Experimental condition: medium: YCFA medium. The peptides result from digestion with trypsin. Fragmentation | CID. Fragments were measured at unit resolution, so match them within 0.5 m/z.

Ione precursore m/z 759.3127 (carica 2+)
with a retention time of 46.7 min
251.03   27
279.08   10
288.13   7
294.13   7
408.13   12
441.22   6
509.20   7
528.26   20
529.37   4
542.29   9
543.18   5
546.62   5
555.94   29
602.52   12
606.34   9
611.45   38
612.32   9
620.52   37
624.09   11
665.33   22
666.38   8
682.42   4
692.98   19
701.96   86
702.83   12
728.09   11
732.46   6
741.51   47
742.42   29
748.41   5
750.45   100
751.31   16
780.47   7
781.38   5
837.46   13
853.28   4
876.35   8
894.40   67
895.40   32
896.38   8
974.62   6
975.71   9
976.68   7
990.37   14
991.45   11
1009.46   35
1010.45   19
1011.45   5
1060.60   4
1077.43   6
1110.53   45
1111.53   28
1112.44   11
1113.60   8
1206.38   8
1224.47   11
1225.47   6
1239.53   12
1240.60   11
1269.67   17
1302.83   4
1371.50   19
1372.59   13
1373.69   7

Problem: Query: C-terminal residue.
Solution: K (lysine).

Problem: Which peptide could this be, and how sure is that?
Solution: DYETDGGDHSFFK
Conf.: 0.99
Other contenders: n/a

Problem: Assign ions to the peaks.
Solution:
a2 251.03
b2 279.08
y2 294.13
b3 408.13
y3 441.22
b4 509.20
y4 528.26
y4+i 529.37
y10²⁺ 555.94
b5-H2O 606.34
y11-H2O²⁺ 611.45
y11²⁺ 620.52
b5 624.09
y5 665.33
y5+i 666.38
y12-H2O²⁺ 692.98
y12²⁺ 701.96
p-H2O²⁺ 750.45
y6 780.47
y7 837.46
b8 853.28
y8-H2O 876.35
y8 894.40
y8+i 895.40
b9 990.37
y9 1009.46
y9+i 1010.45
b10 1077.43
y10 1110.53
y10+i 1111.53
b11-H2O 1206.38
b11 1224.47
b11+i 1225.47
y11 1239.53
y11+i 1240.60
b12 1371.50
b12+i 1372.59

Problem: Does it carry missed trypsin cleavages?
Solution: Missed cleavages: none.

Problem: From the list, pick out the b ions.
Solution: b2, b3, b4, b5, b8, b9, b10, b11 and b12.